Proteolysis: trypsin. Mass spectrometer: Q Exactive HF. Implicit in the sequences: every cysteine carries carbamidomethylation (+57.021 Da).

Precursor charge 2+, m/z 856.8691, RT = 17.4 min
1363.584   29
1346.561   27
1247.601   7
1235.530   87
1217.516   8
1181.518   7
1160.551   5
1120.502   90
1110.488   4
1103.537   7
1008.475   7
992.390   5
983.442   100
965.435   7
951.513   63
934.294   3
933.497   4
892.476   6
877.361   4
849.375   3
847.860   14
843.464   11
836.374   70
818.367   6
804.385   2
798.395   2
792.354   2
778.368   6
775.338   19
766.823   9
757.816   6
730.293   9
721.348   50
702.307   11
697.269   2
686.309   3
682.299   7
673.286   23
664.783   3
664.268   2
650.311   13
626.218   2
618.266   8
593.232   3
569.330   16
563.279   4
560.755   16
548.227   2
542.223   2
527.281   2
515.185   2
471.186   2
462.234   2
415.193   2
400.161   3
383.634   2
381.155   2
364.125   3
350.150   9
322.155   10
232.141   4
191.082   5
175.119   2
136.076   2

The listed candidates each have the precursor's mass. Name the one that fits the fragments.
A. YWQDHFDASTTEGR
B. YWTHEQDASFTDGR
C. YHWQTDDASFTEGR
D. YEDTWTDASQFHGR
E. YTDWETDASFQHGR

Option: A; peptide: YWQDHFDASTTEGR.

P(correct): 99%
Peak assignments: 136.076 -> imm. Y, 175.119 -> y1+, 232.141 -> y2+, 322.155 -> a2+, 350.150 -> b2+, 381.155 -> internal QDH, 400.161 -> internal DHF, 462.234 -> y4+, 515.185 -> internal DHFD, 560.755 -> y10++, 563.279 -> y5+, 593.232 -> b4+, 618.266 -> y11++, 650.311 -> y6+, 673.286 -> y12-H2O++, 682.299 -> y12++, 721.348 -> y7+, 730.293 -> b5+, 766.823 -> y13-NH3++, 775.338 -> y13++, 818.367 -> y8-H2O+, 836.374 -> y8+, 847.860 -> precursor-H2O++, 877.361 -> b6+, 965.435 -> y9-H2O+, 983.442 -> y9+, 992.390 -> b7+, 1120.502 -> y10+, 1217.516 -> y11-H2O+, 1235.530 -> y11+, 1346.561 -> y12-NH3+, 1363.584 -> y12+